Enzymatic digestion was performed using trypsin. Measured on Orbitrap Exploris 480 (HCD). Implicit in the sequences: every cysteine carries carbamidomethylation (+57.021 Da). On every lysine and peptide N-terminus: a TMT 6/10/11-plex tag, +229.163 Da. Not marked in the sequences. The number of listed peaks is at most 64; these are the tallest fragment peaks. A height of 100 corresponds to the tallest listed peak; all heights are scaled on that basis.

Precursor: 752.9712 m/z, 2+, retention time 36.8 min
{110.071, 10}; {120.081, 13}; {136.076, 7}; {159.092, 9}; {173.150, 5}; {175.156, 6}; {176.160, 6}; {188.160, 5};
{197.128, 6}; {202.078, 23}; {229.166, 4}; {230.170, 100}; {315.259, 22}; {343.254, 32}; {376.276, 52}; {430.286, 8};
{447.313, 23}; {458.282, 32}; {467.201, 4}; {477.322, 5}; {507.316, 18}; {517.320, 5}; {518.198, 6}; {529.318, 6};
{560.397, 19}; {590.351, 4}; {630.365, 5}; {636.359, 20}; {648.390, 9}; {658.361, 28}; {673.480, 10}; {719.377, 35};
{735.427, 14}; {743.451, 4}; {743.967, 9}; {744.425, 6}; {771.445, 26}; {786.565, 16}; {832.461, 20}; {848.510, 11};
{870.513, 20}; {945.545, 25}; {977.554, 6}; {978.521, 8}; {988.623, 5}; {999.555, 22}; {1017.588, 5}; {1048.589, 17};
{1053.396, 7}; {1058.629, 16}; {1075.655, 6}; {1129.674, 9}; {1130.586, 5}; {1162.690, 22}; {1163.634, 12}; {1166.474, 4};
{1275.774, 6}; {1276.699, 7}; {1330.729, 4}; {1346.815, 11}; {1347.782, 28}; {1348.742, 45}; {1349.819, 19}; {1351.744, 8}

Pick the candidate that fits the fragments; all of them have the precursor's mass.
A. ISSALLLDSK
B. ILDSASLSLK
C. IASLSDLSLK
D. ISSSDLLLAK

(D)
Matched b and y ion counts: 8 for A, 4 for B, 4 for C and 16 for D.

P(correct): 0.99
Assignments:
* 230.170 = cleaved tag
* 315.259 = a1+
* 343.254 = b1+
* 376.276 = y1+
* 430.286 = b2+
* 447.313 = y2+
* 517.320 = b3+
* 560.397 = y3+
* 673.480 = y4+
* 719.377 = b5+
* 743.967 = precursor-H2O++
* 786.565 = y5+
* 832.461 = b6+
* 945.545 = b7+
* 988.623 = y7+
* 1058.629 = b8+
* 1075.655 = y8+
* 1129.674 = b9+
* 1162.690 = y9+